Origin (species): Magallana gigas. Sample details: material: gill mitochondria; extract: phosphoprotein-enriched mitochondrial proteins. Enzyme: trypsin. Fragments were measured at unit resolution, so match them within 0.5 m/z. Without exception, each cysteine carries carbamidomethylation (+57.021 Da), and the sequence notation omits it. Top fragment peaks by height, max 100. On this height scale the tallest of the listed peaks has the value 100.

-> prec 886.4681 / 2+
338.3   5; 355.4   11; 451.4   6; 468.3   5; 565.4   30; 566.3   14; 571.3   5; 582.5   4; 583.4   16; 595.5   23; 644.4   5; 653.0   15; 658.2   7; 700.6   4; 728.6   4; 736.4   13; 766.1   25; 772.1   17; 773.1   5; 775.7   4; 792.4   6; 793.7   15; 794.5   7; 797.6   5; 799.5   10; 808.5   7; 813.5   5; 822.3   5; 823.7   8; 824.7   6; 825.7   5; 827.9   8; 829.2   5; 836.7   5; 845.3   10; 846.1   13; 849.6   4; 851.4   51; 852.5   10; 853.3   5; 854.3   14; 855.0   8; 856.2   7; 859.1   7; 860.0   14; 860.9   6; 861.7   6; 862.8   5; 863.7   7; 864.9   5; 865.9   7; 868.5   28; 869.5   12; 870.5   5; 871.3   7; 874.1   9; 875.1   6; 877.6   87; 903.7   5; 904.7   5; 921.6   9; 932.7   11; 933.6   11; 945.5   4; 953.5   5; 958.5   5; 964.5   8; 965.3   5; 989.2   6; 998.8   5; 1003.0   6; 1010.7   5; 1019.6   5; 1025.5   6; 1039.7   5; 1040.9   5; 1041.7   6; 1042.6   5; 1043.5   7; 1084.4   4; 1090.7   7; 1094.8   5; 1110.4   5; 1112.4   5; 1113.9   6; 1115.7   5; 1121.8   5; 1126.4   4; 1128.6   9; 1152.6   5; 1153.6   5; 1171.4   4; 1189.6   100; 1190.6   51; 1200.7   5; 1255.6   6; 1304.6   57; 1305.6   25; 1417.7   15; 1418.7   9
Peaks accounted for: {"355.4": "b3", "451.4": "b4-NH3", "468.3": "b4", "565.4": "b5-H2O", "583.4": "b5", "595.5": "y10²⁺", "653.0": "y11²⁺", "736.4": "y6", "766.1": "y13²⁺", "808.5": "b7", "851.4": "y7", "852.5": "y7+i", "877.6": "p-H2O²⁺", "921.6": "b8", "964.5": "y8", "965.3": "y8+i", "1019.6": "b9-NH3", "1189.6": "y10", "1190.6": "y10+i", "1304.6": "y11", "1305.6": "y11+i", "1417.7": "y12", "1418.7": "y12+i"}
Rank 1: QILIDPQIDTNM(+15.99)NLK
Match confidence: 99%
Modifications: oxidation on M12; Elemental formula: C76H130N20O26S; Theoretical neutral mass: 1770.9186 Da; Share of listed intensity explained: 53%; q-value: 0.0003; Measured neutral mass: 1770.922 Da; Residues the ladder does not order: Q1-I2, P6-Q7, T10-K15